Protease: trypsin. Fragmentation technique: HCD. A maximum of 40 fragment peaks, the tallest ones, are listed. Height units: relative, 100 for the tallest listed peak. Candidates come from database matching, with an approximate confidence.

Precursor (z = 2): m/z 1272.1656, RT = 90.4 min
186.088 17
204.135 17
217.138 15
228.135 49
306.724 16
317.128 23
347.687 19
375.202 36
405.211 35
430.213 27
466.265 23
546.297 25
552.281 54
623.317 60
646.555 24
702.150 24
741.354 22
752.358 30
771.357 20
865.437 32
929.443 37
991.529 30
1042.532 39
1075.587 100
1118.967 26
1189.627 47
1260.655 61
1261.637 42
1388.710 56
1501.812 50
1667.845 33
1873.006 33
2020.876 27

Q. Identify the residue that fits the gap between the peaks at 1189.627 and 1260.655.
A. It works out to 71.028, which fits alanine (A) (residue mass 71.037).

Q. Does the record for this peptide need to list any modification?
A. None.

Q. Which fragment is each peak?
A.
mz,ion
186.09,int GQ
217.14,a2
317.13,int MGQ
405.21,y4
430.21,b4
552.28,y5
623.32,y6
752.36,y7
865.44,y8
929.44,b8
1042.53,b9
1075.59,y10
1189.63,y11
1260.66,y12
1388.71,y13
1501.81,y14

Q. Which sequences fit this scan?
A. IMGQLEEQLLQANPILEAFGNSK, high

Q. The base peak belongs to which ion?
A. You are looking at y10 at m/z 1075.587, which corresponds to the last 10 residues (PILEAFGNSK), charge 1+.

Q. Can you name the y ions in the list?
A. y4, y5, y6, y7, y8, y10, y11, y12, y13 and y14.